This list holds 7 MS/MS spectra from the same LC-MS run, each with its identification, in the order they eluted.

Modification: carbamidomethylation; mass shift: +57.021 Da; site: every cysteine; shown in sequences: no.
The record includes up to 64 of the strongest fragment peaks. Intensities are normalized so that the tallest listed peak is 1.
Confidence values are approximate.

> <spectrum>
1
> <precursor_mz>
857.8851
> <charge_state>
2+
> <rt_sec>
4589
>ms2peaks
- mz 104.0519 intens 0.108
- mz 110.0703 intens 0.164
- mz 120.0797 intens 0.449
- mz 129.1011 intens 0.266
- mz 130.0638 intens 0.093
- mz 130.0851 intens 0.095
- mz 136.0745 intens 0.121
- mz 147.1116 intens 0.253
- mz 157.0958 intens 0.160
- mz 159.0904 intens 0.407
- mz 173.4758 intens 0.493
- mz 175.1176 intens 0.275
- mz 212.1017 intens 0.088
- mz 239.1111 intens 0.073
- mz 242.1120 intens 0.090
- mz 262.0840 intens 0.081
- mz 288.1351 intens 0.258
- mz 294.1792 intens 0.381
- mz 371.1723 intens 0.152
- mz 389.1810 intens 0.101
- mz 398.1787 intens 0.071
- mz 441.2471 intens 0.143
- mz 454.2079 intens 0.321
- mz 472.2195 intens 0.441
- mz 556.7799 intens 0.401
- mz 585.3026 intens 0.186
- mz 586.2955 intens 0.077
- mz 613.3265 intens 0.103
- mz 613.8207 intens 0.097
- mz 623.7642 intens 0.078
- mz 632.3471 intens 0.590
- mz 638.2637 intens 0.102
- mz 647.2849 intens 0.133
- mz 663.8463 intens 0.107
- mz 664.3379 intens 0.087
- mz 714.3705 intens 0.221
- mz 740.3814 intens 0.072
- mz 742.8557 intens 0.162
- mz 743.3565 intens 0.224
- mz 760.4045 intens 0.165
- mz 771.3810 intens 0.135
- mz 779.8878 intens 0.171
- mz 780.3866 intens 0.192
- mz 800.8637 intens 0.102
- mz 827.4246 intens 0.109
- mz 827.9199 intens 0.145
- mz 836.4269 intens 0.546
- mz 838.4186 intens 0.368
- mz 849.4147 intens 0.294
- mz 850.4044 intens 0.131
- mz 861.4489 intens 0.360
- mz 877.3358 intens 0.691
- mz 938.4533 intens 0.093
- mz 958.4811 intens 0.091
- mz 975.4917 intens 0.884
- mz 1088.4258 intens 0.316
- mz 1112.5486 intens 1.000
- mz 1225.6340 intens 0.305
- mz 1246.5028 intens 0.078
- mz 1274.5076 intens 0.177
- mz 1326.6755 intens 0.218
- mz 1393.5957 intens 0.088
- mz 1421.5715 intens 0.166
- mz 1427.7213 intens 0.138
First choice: DDGNFRGDPNWFFK, 90%
Peak identities:
y1: 147.11
y2: 294.18
y3: 441.25
y6: 838.42
y12++: 742.86
b8: 877.34
b10: 1088.43
b11: 1274.51
b12: 1421.57
y1-H2O: 129.10
y1-NH3: 130.09
internal PNW: 398.18
imm. F: 120.08
imm. W: 159.09
y12++ 13C: 743.36

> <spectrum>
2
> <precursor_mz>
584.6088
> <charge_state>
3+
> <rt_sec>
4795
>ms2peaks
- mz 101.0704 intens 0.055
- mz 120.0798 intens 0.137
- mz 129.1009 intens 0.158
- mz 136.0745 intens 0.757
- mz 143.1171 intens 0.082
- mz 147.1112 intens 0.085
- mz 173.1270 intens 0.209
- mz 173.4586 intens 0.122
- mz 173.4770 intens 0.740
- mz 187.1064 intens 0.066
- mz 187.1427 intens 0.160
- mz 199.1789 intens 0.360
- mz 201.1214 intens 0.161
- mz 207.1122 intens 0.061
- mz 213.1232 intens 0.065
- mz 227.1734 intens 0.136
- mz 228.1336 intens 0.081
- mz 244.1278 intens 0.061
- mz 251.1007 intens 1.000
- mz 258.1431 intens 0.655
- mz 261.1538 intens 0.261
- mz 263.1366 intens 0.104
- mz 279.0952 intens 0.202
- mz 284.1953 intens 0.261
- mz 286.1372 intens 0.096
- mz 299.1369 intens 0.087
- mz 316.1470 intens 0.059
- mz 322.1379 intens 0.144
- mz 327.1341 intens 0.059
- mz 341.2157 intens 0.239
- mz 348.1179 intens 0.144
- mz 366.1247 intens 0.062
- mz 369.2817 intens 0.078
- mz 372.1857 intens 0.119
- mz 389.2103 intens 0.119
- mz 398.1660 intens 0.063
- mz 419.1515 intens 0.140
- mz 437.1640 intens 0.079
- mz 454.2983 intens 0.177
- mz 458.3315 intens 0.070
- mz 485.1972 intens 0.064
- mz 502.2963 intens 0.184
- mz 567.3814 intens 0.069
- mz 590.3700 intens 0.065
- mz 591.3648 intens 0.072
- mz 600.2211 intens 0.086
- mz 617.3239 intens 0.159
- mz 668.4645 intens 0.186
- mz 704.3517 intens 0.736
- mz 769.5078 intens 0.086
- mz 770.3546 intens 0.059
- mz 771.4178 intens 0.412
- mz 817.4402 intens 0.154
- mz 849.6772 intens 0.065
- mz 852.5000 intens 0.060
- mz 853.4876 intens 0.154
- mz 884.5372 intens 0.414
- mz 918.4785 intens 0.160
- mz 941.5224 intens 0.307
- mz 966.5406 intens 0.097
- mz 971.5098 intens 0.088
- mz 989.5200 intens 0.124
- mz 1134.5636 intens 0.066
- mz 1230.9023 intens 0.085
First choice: DYSAYYATISDLQNK, 99%
Peak identities:
y1: 147.11
y2: 261.15
y3: 389.21
y4: 502.30
y5: 617.32
y6: 704.35
y7: 817.44
y8: 918.48
y9: 989.52
b2: 279.10
b3: 366.12
b4: 437.16
b5: 600.22
y1-H2O: 129.10
y2-NH3: 244.13
y3-NH3: 372.19
y9-H2O: 971.51
y10-H2O: 1134.56
b3-H2O: 348.12
b4-H2O: 419.15
a2: 251.10
internal IS-CO: 173.13
internal IS: 201.12
internal YY-CO: 299.14
internal ISD: 316.15
internal YSA: 322.14
internal YY: 327.13
internal AYY: 398.17
internal YSAY: 485.20
imm. Q: 101.07
imm. Y: 136.07

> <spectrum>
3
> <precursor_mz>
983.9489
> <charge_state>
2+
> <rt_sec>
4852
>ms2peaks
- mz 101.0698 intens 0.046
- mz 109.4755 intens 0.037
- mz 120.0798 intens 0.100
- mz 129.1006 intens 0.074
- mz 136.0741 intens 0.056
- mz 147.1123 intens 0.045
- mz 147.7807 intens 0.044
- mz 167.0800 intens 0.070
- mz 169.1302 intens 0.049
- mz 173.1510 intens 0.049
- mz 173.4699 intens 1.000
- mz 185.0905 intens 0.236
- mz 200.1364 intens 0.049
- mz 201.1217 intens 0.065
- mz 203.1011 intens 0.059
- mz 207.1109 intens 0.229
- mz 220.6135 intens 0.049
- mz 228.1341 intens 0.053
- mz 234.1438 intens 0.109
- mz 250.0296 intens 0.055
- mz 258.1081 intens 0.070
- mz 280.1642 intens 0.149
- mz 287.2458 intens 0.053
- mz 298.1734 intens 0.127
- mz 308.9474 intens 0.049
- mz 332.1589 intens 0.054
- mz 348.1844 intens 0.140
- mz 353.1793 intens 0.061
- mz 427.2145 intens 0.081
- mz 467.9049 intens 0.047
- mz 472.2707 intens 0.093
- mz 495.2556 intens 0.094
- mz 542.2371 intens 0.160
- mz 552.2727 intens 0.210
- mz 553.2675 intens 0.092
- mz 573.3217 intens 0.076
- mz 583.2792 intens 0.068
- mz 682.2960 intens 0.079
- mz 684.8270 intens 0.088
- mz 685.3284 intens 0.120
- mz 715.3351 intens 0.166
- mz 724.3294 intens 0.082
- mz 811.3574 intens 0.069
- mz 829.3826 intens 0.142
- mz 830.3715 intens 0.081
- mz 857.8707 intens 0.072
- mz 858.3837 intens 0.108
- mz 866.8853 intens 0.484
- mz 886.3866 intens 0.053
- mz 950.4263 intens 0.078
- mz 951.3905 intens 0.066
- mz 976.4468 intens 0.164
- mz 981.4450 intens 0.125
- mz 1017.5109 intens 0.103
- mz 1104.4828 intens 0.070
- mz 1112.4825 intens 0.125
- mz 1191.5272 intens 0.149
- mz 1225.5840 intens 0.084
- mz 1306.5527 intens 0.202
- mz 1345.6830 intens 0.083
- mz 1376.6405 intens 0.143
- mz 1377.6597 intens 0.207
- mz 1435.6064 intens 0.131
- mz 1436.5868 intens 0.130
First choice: SFPSLEDSQFNYGFNSK, 99%
Peak identities:
y1: 147.11
y2: 234.14
y3: 348.18
y4: 495.26
y5: 552.27
y6: 715.34
y7: 829.38
y8: 976.45
y9: 1104.48
y10: 1191.53
y11: 1306.55
y12: 1435.61
y15++: 866.89
b3: 332.16
y1-H2O: 129.10
y7-H2O: 811.36
y15-H2O++: 857.87
y15-NH3++: 858.38
a2: 207.11
internal PSL-H2O: 280.16
internal PSL: 298.17
internal PSLE: 427.21
imm. Q: 101.07
imm. F: 120.08
imm. Y: 136.07

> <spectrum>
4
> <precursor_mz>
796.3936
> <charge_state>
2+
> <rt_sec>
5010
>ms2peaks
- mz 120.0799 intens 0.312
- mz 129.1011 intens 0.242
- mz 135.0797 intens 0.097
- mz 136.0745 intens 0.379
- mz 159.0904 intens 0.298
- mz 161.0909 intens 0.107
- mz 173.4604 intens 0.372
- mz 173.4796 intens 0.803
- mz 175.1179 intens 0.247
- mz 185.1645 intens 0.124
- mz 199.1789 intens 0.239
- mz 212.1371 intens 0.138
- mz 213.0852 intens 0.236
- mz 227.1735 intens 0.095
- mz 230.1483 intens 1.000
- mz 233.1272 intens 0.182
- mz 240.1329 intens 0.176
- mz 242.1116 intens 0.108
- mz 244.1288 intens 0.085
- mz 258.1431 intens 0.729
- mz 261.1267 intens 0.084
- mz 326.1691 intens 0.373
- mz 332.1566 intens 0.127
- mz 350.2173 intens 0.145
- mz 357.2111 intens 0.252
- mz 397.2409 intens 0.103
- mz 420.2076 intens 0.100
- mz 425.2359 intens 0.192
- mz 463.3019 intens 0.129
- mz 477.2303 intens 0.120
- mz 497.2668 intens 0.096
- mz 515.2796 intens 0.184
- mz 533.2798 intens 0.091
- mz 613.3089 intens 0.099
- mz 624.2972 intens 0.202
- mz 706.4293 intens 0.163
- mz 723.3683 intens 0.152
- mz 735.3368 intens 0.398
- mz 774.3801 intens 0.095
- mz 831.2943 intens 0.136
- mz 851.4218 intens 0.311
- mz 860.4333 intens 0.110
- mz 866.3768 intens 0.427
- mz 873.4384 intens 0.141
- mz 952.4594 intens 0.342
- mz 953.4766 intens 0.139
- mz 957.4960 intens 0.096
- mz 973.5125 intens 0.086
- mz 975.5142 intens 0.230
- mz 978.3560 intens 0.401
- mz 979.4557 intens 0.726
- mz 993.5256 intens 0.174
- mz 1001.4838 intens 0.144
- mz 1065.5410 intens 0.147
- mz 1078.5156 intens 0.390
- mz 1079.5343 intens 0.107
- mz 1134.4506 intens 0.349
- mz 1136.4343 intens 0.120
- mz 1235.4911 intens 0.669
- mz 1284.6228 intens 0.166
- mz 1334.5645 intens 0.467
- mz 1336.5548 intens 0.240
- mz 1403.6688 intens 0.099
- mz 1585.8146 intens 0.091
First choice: TSPDLVLMGEWTSR, 90%
Peak identities:
y1: 175.12
y6: 735.34
y7: 866.38
y8: 979.46
y9: 1078.52
y12: 1403.67
b6: 613.31
a2: 161.09
a3: 258.14
internal PDL: 326.17
internal PDLV: 425.24
imm. W: 159.09

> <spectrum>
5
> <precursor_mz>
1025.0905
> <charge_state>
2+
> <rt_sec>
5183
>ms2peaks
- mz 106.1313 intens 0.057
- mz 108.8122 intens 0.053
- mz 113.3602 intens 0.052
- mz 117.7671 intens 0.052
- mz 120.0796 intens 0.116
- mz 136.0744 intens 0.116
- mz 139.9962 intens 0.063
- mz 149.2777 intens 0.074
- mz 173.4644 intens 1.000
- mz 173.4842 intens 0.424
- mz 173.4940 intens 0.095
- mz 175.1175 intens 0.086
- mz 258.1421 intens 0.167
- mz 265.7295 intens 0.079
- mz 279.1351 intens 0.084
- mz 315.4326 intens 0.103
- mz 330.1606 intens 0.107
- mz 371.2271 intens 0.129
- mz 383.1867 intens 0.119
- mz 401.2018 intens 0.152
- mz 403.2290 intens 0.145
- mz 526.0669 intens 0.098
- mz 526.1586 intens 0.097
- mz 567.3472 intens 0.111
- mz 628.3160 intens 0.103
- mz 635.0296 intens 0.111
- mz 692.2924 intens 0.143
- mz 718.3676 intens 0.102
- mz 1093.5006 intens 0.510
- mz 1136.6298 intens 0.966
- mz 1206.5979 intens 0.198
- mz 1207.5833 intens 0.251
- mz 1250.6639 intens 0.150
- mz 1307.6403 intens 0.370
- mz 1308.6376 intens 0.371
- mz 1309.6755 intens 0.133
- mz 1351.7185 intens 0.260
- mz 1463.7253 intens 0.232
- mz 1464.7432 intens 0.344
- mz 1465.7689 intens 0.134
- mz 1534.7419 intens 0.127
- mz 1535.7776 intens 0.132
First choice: SVALITLTNPPVNALSSPVR, 90%
Peak identities:
y1: 175.12
y11: 1136.63
y12: 1250.66
y13: 1351.72
b3: 258.14
b4: 371.23
b6-H2O: 567.35
Likely also present: AISELAGVTLPYDTVDEVR [z=2] - b4 401.20, y3 403.23, y6 718.37, y9 1093.50, y11 1307.64, y13 1463.73

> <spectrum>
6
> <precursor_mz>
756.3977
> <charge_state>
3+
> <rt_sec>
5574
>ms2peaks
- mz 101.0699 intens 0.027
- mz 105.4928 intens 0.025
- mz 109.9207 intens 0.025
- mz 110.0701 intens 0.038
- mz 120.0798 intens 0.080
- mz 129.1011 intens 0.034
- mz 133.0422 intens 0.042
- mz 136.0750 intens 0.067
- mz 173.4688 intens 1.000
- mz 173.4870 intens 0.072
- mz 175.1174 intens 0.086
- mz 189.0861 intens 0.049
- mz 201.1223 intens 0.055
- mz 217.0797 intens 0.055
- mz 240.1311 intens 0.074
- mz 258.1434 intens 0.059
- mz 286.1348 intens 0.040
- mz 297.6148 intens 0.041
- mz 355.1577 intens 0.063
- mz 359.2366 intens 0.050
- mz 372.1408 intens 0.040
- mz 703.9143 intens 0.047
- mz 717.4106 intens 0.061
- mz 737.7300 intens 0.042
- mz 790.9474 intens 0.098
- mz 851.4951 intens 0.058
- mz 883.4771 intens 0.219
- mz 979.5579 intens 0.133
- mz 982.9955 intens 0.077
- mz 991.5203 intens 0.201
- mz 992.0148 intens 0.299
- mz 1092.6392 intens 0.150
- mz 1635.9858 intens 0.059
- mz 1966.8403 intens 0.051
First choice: DGISEGQFNQVLQHELLAIR, 90%
Peak identities:
y1: 175.12
y3: 359.24
y7: 851.50
y8: 979.56
y9: 1092.64
y12++: 717.41
y13++: 790.95
y15++: 883.48
y17++: 991.52
b3: 286.13
y17-NH3++: 983.00
b4-H2O: 355.16
a3: 258.14
internal SE-CO: 189.09
internal IS: 201.12
internal SE: 217.08
imm. Q: 101.07
imm. H: 110.07
imm. F: 120.08
y17++ 13C: 992.01

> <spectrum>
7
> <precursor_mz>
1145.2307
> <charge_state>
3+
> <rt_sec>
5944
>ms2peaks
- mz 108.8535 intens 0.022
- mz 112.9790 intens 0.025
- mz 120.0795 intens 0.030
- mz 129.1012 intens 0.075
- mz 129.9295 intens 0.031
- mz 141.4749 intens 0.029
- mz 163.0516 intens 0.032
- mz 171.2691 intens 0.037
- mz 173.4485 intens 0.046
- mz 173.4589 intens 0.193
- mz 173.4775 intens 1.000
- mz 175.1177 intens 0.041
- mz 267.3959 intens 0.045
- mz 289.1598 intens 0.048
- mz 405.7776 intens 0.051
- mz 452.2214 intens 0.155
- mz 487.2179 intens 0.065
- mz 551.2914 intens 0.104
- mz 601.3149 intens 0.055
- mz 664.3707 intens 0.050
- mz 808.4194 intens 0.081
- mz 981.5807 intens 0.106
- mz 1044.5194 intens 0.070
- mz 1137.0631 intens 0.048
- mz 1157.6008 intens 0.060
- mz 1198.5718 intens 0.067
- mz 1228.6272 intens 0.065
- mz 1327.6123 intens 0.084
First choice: KPPTFTDASVIATELLDSGYEFDQGSIVYNR, 90%
Peak identities:
y1: 175.12
y2: 289.16
y3: 452.22
y4: 551.29
y5: 664.37
y7: 808.42
y10: 1198.57
y11: 1327.61
b10: 1044.52
b11: 1157.60
b12: 1228.63
imm. F: 120.08

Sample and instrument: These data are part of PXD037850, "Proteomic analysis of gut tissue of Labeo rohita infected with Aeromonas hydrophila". Organism(s): Labeo rohita. Peptides were produced with trypsin as the protease. Instrument used: Orbitrap Fusion. Fragmentation used: HCD.